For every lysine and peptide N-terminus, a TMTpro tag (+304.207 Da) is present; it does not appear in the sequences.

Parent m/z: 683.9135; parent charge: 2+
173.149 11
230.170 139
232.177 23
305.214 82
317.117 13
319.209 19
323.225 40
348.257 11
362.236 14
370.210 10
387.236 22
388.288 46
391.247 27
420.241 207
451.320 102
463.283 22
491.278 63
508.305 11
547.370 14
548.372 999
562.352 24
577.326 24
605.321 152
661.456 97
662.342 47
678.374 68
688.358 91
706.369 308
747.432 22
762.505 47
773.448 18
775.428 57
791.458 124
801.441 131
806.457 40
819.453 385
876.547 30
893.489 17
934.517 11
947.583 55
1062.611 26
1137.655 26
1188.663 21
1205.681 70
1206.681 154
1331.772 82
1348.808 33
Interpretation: DANTLPK
Confidence: 99%
Runners-up: nothing close
PTMs: only the fixed ones | Theoretical neutral mass: 1365.8113 Da | Precursor mass error: +0.8 ppm | Explained intensity: 74% | Cleavages seen: 6 of 6 | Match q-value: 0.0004 | Observed mass: 1365.812 Da | Stretches of unproven order: none
Marked peaks: tag ion 305.214; b1 420.241; y1 451.320; a2 463.283; b2 491.278; y2 548.372; a3 577.326; b3 605.321; y3 661.456; a4 678.374; b4-H2O 688.358; b4 706.369; y4 762.505; a5 791.458; b5-H2O 801.441; b5 819.453; y5 876.547; y6 947.583

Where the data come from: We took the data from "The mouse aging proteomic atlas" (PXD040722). Source species: Mus musculus. Sample details: strain: C57BL/6J; genotype: wild type; mixed in run: ages 6, 15, 24 and 30 months. Proteolytic enzyme: trypsin. Measurements were performed with Orbitrap Fusion Lumos as the instrument.